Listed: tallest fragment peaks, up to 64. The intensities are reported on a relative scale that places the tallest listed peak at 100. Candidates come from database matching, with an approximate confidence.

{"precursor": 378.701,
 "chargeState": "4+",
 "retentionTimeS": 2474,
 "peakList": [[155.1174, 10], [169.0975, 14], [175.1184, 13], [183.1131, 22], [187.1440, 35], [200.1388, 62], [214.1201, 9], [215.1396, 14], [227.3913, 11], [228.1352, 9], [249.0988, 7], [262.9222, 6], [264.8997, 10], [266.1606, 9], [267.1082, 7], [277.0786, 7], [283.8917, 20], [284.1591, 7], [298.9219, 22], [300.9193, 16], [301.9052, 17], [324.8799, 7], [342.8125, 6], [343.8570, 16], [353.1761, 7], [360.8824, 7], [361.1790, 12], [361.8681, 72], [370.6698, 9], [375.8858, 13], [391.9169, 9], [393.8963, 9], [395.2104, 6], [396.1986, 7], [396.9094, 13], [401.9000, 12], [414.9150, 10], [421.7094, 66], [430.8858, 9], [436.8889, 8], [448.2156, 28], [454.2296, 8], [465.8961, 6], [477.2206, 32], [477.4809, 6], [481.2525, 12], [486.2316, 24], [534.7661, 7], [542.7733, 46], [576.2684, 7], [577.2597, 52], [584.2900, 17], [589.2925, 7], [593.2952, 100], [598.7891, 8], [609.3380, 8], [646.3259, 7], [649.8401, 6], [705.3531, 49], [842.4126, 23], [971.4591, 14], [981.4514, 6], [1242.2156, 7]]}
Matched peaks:
- y1, 175.1184
- int IT-CO, 187.1440
- int NI-CO, 200.1388
- b2, 214.1201
- int IT, 215.1396
- int NI, 228.1352
- int EH-H2O, 249.0988
- int HK, 266.1606
- int EH, 267.1082
- y6++, 353.1761
- y3, 361.1790
- y7++, 421.7094
- y4, 448.2156
- y8-H2O++, 477.2206
- y8++, 486.2316
- y9++, 542.7733
- y5, 577.2597
- y10-H2O++, 584.2900
- y10++, 593.2952
- y11++, 649.8401
- y6, 705.3531
- y7, 842.4126
- y8, 971.4591
Assignment: VNITLEHKESGER
Confidence: 0.99
Elemental formula: C63H106N20O23 | Calculated monoisotopic mass: 1510.7740 Da | Share of listed intensity explained: 58% | Cleavages seen: 10 of 12 | Protein match: Large ribosomal subunit protein bL33 (rpmG, Q04I36) | Position in protein: 3-15 | Species: Streptococcus pneumoniae | Precursor neutral mass: 1510.775 Da

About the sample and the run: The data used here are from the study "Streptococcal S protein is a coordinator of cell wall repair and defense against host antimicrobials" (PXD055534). The sample was sourced from Streptococcus pneumoniae D39. Conditions of this sample: strain: D39; material: cell lysate; medium: C+Y medium; time: exponential phase (OD600 0.2); extract: GFP-Trap pull-down. Enzymatic digestion was performed using trypsin. MS used: Orbitrap Exploris 480.